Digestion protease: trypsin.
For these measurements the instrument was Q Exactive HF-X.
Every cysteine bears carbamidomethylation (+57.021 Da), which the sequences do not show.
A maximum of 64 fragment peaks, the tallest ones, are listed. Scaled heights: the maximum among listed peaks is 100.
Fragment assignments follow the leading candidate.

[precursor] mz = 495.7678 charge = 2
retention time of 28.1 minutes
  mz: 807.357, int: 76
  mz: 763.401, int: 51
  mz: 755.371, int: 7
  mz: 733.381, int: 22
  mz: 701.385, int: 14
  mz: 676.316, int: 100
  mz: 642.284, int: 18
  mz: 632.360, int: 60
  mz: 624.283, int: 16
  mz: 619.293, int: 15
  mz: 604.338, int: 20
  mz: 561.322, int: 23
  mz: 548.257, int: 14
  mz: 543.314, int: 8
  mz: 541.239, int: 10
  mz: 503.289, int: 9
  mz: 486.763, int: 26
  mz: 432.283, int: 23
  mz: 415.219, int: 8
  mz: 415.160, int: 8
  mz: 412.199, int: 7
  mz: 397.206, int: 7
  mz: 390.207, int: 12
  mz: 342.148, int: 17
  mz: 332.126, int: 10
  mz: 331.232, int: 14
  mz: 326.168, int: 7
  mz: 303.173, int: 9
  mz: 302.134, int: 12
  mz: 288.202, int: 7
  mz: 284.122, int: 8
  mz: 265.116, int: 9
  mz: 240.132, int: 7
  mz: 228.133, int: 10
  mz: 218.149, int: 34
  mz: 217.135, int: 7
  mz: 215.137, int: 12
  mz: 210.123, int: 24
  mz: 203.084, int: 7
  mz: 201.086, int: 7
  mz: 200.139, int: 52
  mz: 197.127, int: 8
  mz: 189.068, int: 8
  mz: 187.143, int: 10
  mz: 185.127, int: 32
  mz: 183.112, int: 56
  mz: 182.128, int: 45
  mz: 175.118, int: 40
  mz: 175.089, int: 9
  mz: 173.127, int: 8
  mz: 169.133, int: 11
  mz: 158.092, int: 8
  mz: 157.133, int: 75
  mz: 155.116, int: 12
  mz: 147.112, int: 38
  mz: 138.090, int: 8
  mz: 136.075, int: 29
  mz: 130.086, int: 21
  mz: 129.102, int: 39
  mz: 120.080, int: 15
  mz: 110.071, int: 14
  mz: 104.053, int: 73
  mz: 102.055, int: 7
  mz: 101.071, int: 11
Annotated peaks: y1 +K at 147.112 | y2 +A at 218.149 | y3 +L at 331.232 | y4 +T at 432.283 | y5 +E at 561.322 | y6 +A at 632.360 | y7 +M at 763.401 | b2 +QV at 228.133 | y1-H2O at 129.102 | y1-NH3 at 130.086 | y5-H2O at 543.314 | b2-H2O at 210.123 | b3-NH3 at 342.148 | b4-H2O at 412.199 | b5-H2O at 541.239 | b6-H2O at 642.284 | b7-H2O at 755.371 | a1 at 101.071 | a2 at 200.139 | precursor-H2O++ at 486.763 | internal AET-H2O at 284.122 | internal AET at 302.134 | internal MAE at 332.126 | internal AETL at 415.219 | imm. E at 102.055 | imm. M at 104.053
Peptide: QVMAETLAK
Conf.: confident
Modified residues: none | Theoretical neutral mass: 989.5216 Da | Precursor error: -0.5 ppm | Intensity explained: 44% | Bonds covered: 7 of 8 | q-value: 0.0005 | Stretches of unproven order: Q1-V2